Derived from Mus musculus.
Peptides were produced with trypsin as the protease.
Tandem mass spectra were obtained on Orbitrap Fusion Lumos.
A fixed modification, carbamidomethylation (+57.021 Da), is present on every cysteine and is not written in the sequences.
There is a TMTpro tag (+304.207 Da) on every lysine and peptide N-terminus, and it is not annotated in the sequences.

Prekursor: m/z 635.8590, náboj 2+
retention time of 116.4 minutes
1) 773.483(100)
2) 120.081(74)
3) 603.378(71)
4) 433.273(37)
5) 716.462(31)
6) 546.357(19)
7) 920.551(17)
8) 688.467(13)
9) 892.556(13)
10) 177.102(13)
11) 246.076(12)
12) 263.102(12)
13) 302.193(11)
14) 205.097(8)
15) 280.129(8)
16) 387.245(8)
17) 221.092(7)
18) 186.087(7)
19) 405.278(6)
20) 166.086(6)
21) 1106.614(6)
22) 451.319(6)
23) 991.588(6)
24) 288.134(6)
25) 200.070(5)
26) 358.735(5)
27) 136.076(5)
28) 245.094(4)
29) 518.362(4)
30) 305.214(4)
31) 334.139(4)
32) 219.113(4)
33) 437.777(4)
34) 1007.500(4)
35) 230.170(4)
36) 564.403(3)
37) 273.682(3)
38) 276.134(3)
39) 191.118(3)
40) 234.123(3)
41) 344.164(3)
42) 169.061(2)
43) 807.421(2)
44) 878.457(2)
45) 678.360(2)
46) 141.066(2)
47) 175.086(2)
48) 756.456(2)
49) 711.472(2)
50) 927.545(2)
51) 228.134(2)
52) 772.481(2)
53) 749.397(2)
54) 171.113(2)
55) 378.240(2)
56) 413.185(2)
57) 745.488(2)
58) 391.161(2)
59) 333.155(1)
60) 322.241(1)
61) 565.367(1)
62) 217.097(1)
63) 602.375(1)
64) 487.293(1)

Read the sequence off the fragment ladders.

Precursor m/z 635.8590 at 2+ works out to 1269.703 Da neutral mass.

The b series is read from the N-terminus and starts from a proton (1.007):
b1 433.273: +432.266 = Q with the terminal +304.21
b2 546.357: +113.084 = L/I
b3 603.378: +57.021 = G
b4 716.462: +113.084 = L/I
b5 773.483: +57.021 = G
b6 920.551: +147.068 = F
b7 991.588: +71.037 = A
From the final b ion to the whole peptide (MH+ minus water): 261.11 = a gap (could be F + N, in either order)

From these steps alone: QLGLGFA[261.11 Da]. Read L as L or I.

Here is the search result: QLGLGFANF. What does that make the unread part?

The gap of 261.11 is NF, calculated 261.111.
Peptide mass: 1269.704 Da (calculated).

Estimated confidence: confident
Fragment annotation: 166.086 [y1] | 280.129 [y2] | 433.273 [b1] | 546.357 [b2] | 603.378 [b3] | 716.462 [b4] | 773.483 [b5] | 920.551 [b6] | 991.588 [b7] | 263.102 [y2-17] | 333.155 [y3-18] | 334.139 [y3-17] | 756.456 [b5-17] | 405.278 [a1] | 518.362 [a2] | 688.467 [a4] | 745.488 [a5] | 892.556 [a6] | 171.113 [internal LG] | 177.102 [internal GF-28] | 186.087 [internal AN] | 191.118 [internal FA-28] | 205.097 [internal GF] | 219.113 [internal FA] | 228.134 [internal GLG] | 276.134 [internal GFA] | 120.081 [imm(F)] | 305.214 [whole tag]